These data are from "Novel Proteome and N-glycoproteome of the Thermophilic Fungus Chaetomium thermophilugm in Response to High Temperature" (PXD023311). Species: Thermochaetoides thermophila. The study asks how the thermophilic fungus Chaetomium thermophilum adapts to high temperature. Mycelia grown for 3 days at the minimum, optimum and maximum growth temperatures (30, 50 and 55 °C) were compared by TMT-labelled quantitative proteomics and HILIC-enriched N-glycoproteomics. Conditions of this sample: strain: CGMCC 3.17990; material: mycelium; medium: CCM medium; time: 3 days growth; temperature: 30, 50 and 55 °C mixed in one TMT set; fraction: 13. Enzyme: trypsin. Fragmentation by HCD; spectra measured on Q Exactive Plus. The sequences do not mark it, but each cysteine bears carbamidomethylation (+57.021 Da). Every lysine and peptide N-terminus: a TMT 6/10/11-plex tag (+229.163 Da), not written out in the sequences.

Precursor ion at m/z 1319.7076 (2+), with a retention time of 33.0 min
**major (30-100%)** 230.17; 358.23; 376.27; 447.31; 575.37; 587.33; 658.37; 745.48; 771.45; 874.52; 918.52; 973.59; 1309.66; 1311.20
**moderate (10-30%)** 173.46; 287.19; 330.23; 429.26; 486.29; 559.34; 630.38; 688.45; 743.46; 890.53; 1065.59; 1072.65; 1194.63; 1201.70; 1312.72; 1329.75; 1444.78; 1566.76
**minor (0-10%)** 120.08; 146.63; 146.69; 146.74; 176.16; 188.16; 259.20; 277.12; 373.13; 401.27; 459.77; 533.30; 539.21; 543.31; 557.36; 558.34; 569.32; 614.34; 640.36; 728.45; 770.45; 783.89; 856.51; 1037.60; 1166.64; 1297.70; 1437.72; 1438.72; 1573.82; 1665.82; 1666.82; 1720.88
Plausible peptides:
  GAAGTALFFEDQEVVEGLQAK	almost certain
Formula: C113[13C]8H190N26[15N]2O37; Intensity explained: 94%; Bonds covered: 20 of 20; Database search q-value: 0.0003; Source protein: Putative nitroreductase family protein (CTHT_0068060, G0SGZ0); Location: 96-116; Protein's organism: Chaetomium thermophilum; Neutral mass: 2637.401 Da
Fragment assignments: 120.08 [immonium F] | 230.17 [tag ion] | 259.20 [a(1)] | 277.12 [internal FE] | 287.19 [b(1)] | 330.23 [a(2)] | 358.23 [b(2)] | 373.13 [internal EDQ] | 376.27 [y(1)] | 401.27 [a(3)] | 429.26 [b(3)] | 447.31 [y(2)] | 486.29 [b(4)] | 539.21 [internal FFED] | 557.36 [y(3)-18] | 558.34 [y(3)-17] | 559.34 [a(5)] | 569.32 [b(5)-18] | 575.37 [y(3)] | 587.33 [b(5)] | 630.38 [a(6)] | 640.36 [b(6)-18] | 658.37 [b(6)] | 688.45 [y(4)] | 728.45 [y(5)-17] | 743.46 [a(7)] | 745.48 [y(5)] | 771.45 [b(7)] | 856.51 [y(6)-18] | 874.52 [y(6)] | 890.53 [a(8)] | 918.52 [b(8)] | 973.59 [y(7)] | 1037.60 [a(9)] | 1065.59 [b(9)] | 1072.65 [y(8)] | 1166.64 [a(10)] | 1194.63 [b(10)] | 1201.70 [y(9)] | 1309.66 [b(11)] | 1311.20 [precursor-17(2+)] | 1312.72 [y(10)-17] | 1329.75 [y(10)] | 1437.72 [b(12)] | 1438.72 [b(12) isotope] | 1444.78 [y(11)] | 1566.76 [b(13)] | 1573.82 [y(12)] | 1665.82 [b(14)] | 1666.82 [b(14) isotope] | 1720.88 [y(13)]